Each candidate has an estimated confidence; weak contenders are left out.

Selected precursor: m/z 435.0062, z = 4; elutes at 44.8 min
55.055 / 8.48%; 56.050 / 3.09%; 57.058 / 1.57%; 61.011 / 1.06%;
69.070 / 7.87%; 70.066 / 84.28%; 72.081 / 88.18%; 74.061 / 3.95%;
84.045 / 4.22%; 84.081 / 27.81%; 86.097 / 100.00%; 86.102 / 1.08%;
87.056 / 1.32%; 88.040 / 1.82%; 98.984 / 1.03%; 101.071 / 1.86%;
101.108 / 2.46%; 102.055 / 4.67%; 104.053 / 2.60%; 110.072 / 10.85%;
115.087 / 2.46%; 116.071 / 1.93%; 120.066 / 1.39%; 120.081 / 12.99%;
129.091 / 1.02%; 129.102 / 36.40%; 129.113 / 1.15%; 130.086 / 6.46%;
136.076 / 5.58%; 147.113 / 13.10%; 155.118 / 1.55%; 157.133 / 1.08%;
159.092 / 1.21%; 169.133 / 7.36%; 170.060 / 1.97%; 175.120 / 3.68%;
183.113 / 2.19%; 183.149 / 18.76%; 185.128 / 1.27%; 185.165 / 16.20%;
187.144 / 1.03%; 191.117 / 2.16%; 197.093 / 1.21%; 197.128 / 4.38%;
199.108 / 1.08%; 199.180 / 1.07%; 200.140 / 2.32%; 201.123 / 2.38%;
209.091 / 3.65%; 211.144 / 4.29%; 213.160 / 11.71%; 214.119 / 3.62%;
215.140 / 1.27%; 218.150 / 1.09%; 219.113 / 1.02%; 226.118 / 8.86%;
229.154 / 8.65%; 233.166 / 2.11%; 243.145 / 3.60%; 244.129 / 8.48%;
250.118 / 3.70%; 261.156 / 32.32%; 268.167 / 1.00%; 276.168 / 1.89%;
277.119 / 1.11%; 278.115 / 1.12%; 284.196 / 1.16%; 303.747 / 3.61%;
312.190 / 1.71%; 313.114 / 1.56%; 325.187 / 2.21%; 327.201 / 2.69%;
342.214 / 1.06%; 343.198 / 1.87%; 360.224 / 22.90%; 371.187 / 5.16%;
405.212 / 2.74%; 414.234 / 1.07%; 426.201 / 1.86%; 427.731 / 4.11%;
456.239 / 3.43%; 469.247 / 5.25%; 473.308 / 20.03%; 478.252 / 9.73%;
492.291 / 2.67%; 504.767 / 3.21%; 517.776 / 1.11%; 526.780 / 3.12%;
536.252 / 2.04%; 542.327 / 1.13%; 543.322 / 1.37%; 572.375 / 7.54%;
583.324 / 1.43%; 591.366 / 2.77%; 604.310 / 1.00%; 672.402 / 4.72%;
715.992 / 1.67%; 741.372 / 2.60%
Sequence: KAFEQHLTPIVIVNK (very strong, 99%)
Theoretical neutral mass: 1735.9985 Da
Bond coverage: 11 of 14
Order not fixed by the main ion series: K1-A2, F3-Q5
Annotated peaks: 86.097 (imm. L/I), 72.081 (imm. V), 70.066 (imm. P), 129.102 (y1-H2O), 261.156 (y2), 84.081 (imm. K-NH3), 360.224 (y3), 473.308 (y4), 183.149 (internal-PI-CO), 185.165 (internal-IV-CO), 147.113 (y1), 120.081 (imm. F), 213.160 (internal-IV), 110.072 (imm. H), 478.252 (b8 2+), 244.129 (y2-NH3), 572.375 (y5), 130.086 (y1-NH3), 469.247 (b8-H2O 2+), 371.187 (b6 2+), 102.055 (imm. E), 197.128 (internal-LT-H2O), 211.144 (internal-PI), 84.045 (imm. E-H2O), 427.731 (b7 2+), 74.061 (y1 2+), 214.119 (internal-VN), 243.145 (y2-H2O), 526.780 (b9 2+), 327.201 (internal-IVN), 741.372 (b6), 101.108 (a1), 200.140 (b2), 183.113 (b2-NH3), 191.117 (internal-AF-CO), 343.198 (y3-NH3), 101.071 (imm. Q), 312.190 (internal-LTP), 583.324 (b10 2+), 87.056 (imm. N), 215.140 (internal-LT), 277.119 (internal-FE), 517.776 (b9-H2O 2+), 199.108 (internal-TP), 342.214 (y3-H2O), 187.144 (internal-LT-CO), 219.113 (internal-AF), 604.310 (b5)

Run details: Material from Fructobacillus tropaeoli was analysed. Experimental condition: strain: CRL 2034; material: cell-free extract; medium: MRSf; time: 24 h growth; extract: size-exclusion chromatography selenium peak fraction, trypsin digest. Protein cleavage by trypsin. Recorded with HCD fragmentation (instrument: Q Exactive HF).